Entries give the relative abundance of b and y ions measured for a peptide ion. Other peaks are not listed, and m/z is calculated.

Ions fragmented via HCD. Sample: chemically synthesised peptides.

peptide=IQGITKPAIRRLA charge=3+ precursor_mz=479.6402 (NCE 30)
242.150 9 b2
299.171 4 b3
398.761 2 y7²⁺
462.809 2 y8²⁺
513.333 12 y9²⁺
569.875 5 y10²⁺
598.385 100 y11²⁺
662.415 25 y12²⁺

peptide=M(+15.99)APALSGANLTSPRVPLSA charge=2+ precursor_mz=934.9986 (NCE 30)
177.087 3 y2
219.080 34 b2
316.133 16 b3
387.170 42 b4
387.224 25 y4
486.292 3 y5
500.254 26 b5
587.286 11 b6
642.393 2 y6
644.307 4 b7
715.344 6 b8
739.446 57 y7
741.917 3 y15²⁺
777.436 2 y16²⁺
790.417 2 b16²⁺
825.962 97 y17²⁺
826.478 100 y8
829.387 4 b9
861.481 7 y18²⁺
927.526 58 y9
942.471 5 b10
1040.610 25 y10
1154.653 34 y11
1225.690 18 y12
1282.711 66 y13
1369.743 97 y14
1482.828 34 y15
1553.865 9 y16
1650.917 24 y17

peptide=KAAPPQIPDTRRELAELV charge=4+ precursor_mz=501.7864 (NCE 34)
118.086 42 y1
231.170 6 y2
233.145 3 b5²⁺
271.176 11 b3
297.174 8 b6²⁺
368.229 31 b4
465.282 8 b5
493.293 3 y8²⁺
543.817 47 y9²⁺
591.992 14 b16³⁺
593.341 33 b6
601.330 6 y10²⁺
649.857 100 y11²⁺
706.399 22 y12²⁺
770.428 6 y13²⁺
887.484 3 b16²⁺

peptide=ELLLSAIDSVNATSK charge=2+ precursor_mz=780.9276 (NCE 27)
147.113 2 y1
234.145 7 y2
243.134 74 b2
335.193 9 y3
356.218 79 b3
406.230 6 y4
467.746 1 y9²⁺
469.302 13 b4
520.273 13 y5
546.780 1 y11²⁺
556.334 7 b5
603.322 5 y12²⁺
619.341 7 y6
627.371 14 b6
659.864 5 y13²⁺
706.373 18 y7
740.455 4 b7
821.400 54 y8
855.482 1 b8
934.484 51 y9
1005.521 43 y10
1092.553 100 y11
1205.637 37 y12
1318.721 8 y13

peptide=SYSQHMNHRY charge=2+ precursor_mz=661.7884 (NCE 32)
251.103 37 b2
338.182 20 y2
429.195 46 y6²⁺
475.241 29 y3
536.741 79 y8²⁺
571.251 18 b9²⁺
589.284 54 y4
603.252 24 b5
618.272 25 y9²⁺
720.325 100 y5
734.293 15 b6
857.384 88 y6
985.442 29 y7
1072.474 53 y8

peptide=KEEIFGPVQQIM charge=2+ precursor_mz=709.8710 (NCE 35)
150.058 94 y1
258.145 23 b2
263.142 87 y2
352.684 8 b6²⁺
387.187 26 b3
391.201 13 y3
401.211 51 b7²⁺
450.745 18 b8²⁺
500.271 52 b4
514.774 15 b9²⁺
519.260 8 y4
578.803 32 b10²⁺
635.346 5 b11²⁺
647.340 55 b5
704.361 100 b6
715.381 6 y6
772.402 10 y7
801.414 8 b7
900.483 86 b8
919.471 3 y8
1028.541 51 b9
1156.600 53 b10
1269.684 2 b11

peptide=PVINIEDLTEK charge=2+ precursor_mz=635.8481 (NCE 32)
147.113 8 y1
197.128 100 b2
276.155 7 y2
310.213 15 b3
377.203 15 y3
424.255 16 b4
490.287 17 y4
537.340 6 b5
605.314 14 y5
666.382 1 b6
734.357 25 y6
781.409 7 b7
847.441 19 y7
961.484 43 y8
1074.568 66 y9
1173.636 13 y10

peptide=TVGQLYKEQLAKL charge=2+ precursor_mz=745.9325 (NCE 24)
201.123 38 b2
260.197 62 y2
331.234 23 y3
386.203 15 b4
499.287 15 b5
645.874 100 y11²⁺
662.351 8 b6
680.385 23 b12²⁺
695.409 8 y12²⁺
701.419 8 y6
829.514 15 y7
992.578 23 y8
1047.547 8 b9
1105.662 15 y9
1160.631 23 b10
1231.668 46 b11
1290.742 23 y11